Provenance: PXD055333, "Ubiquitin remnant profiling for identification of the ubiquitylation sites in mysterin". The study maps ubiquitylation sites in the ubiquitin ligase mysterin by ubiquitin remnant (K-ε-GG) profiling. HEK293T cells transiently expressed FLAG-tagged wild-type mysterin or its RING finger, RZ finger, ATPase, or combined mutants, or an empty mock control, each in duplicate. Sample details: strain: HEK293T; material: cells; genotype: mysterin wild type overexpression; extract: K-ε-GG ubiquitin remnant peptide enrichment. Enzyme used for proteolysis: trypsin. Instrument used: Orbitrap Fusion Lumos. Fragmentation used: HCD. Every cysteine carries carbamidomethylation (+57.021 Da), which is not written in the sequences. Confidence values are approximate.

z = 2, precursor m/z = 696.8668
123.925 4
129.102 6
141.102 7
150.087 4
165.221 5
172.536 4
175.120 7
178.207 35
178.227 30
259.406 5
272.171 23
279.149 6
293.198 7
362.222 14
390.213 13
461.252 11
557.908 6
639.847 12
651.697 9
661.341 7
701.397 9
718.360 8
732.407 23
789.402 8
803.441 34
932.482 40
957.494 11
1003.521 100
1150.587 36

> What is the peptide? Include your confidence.
K[GG]FAEAFEAIPR (99%)

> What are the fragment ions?
175.120	y1
272.171	y2
732.407	y6
803.441	y7
932.482	y8
1003.521	y9
1150.587	y10
390.213	b2
461.252	b3
362.222	a2

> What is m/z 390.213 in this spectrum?
Identity of m/z 390.213: b2 - the first 2 residues (KF), charge 1+.